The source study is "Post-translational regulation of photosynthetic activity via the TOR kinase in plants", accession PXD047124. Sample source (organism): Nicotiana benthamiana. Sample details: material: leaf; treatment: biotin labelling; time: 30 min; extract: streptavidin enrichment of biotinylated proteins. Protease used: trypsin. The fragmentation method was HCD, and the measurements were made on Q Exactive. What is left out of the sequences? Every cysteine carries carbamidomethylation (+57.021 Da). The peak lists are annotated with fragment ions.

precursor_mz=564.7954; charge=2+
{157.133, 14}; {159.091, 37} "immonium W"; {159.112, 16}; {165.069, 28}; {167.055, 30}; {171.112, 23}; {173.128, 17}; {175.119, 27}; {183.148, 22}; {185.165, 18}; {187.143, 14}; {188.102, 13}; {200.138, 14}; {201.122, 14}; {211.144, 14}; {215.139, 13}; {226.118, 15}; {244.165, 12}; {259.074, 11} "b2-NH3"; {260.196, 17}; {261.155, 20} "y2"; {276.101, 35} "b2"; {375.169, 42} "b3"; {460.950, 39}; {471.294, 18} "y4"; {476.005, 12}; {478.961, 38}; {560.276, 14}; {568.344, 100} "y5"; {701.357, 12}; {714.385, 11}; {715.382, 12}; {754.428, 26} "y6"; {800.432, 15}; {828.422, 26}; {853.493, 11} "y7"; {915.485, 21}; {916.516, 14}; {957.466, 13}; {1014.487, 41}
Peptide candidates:
  M[+15.9949]QVWPPINK	99%
Modified residues: oxidation on M1
Molecular formula: C52H81N13O13S
Calculated monoisotopic mass: 1127.5798 Da
Explained intensity: 34%
Cleavages seen: 5 of 8
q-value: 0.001
Peptide ends: one end was not made by the enzyme